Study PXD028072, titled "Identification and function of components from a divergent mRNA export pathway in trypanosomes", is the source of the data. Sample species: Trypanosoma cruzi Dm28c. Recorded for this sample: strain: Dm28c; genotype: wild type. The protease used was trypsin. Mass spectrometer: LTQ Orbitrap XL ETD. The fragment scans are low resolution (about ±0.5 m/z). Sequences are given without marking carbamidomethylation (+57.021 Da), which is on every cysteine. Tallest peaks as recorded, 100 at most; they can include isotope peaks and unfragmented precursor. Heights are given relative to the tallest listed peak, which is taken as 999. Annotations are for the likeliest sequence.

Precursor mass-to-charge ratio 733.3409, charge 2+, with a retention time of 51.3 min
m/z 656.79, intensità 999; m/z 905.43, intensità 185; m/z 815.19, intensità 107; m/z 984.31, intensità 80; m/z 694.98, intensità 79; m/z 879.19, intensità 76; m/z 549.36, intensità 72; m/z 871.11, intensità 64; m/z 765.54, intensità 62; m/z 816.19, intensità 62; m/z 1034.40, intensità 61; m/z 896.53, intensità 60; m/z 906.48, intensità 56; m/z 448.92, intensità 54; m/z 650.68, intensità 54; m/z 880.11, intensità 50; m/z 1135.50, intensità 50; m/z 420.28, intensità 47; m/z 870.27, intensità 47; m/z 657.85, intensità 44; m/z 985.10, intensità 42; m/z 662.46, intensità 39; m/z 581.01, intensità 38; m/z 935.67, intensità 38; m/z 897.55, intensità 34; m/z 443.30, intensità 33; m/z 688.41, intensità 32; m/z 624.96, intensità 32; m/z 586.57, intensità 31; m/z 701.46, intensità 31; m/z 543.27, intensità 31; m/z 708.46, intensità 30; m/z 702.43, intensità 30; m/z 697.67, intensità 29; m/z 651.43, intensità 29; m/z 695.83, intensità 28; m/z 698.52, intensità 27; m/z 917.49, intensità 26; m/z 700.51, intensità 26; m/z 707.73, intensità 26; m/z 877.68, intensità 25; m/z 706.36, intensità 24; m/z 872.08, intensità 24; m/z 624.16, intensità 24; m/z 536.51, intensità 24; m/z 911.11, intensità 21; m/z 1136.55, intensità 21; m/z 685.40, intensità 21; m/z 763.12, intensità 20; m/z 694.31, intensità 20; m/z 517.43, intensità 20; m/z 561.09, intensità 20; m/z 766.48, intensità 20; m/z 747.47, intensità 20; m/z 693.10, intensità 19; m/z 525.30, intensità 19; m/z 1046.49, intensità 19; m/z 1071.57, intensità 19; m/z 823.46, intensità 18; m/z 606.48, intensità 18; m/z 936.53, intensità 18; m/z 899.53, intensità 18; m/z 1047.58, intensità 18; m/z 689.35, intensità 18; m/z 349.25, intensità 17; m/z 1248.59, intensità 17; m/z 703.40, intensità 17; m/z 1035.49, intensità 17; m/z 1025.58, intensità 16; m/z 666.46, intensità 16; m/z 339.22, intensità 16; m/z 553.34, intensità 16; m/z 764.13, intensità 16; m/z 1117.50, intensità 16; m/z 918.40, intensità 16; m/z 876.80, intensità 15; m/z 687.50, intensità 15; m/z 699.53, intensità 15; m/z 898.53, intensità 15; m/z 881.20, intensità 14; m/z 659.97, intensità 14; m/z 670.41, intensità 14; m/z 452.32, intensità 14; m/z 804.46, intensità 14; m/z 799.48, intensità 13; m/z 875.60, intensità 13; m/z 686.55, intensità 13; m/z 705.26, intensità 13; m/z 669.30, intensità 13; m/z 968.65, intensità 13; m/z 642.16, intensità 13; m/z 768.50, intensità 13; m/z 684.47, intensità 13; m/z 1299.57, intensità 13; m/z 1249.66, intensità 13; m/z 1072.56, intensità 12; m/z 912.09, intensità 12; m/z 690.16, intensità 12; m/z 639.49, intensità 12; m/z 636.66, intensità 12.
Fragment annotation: 420.28 is y4 | 549.36 is y5 +E | 662.46 is y6 +L | 905.43 is y8 +WG | 1034.40 is y9 +E | 1135.50 is y10 +T | 747.47 is b6 | 917.49 is b8 +GL | 701.46 is y7-H2O | 543.27 is b5-H2O | 906.48 is y8 isotope | 918.40 is b8 isotope | 1035.49 is y9 isotope | 1136.55 is y10 isotope
Sequence: GCLTEWGLEASSR, almost certain
Modifications: only the fixed ones
Calculated mass: 1464.6667 Da
Precursor error: +0.4 ppm
Bond coverage: 7 of 12
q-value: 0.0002
Protein: Acyl-CoA dehydrogenase (TCDM_06407, V5DCV2)
Protein positions: 423-435
Organism: Trypanosoma cruzi
Measured neutral mass: 1464.667 Da
Order not shown by the fragments: G1-L3, A10-R13